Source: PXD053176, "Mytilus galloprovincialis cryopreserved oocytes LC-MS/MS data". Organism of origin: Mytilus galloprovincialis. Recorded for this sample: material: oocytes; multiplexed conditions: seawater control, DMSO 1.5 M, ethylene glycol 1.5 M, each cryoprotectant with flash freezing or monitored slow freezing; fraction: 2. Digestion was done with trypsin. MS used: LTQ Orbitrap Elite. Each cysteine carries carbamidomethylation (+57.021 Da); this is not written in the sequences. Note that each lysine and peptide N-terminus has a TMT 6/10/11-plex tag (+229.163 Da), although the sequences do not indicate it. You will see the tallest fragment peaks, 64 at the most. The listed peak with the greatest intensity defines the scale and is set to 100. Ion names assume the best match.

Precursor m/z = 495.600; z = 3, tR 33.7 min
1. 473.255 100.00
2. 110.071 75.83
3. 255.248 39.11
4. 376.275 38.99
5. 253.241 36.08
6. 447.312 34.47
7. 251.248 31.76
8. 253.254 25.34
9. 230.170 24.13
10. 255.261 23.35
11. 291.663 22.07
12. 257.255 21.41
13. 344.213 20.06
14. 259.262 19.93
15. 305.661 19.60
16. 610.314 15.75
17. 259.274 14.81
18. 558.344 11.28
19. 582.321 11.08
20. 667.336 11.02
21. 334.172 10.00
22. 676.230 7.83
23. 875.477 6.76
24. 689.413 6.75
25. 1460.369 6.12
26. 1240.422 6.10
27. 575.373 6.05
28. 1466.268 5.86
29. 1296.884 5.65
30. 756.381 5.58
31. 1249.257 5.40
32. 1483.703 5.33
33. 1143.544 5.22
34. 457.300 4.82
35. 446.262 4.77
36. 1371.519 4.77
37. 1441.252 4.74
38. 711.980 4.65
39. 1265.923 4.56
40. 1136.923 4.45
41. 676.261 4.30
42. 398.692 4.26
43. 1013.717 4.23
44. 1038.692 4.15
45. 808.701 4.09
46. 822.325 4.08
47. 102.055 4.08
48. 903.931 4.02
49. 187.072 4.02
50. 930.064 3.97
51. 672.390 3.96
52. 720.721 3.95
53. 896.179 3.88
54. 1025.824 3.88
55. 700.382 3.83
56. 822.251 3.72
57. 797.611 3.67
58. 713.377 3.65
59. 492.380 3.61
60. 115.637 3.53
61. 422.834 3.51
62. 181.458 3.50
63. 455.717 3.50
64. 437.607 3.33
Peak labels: 376.275 y1 +K, 447.312 y2 +A, 575.373 y3 +Q, 689.413 y4 +N, 875.477 y6 +GE, 344.213 b1 +N, 473.255 b2 +E, 610.314 b3 +H, 305.661 b3^2+, 667.336 b4 +G, 334.172 b4^2+, 398.692 b5^2+ +E, 455.717 b6^2+ +N, 558.344 y3-NH3, 672.390 y4-NH3, 582.321 a3, 187.072 internal GE, 102.055 immonium E, 110.071 immonium H, 230.170 tag ion
Best candidate: NEHGENQAK, very strong
Chemical formula: C56[13C]8H103N17[15N]2O21 | Monoisotopic mass: 1483.7785 Da | Backbone bonds with an ion: 8 of 8 | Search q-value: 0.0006 | Source protein: Ig-like domain-containing protein (MGAL_10B033391, A0A8B6F4R8) | Taxon: Mytilus galloprovincialis | Precursor neutral mass: 1483.778 Da | Residues whose order the peaks leave open: none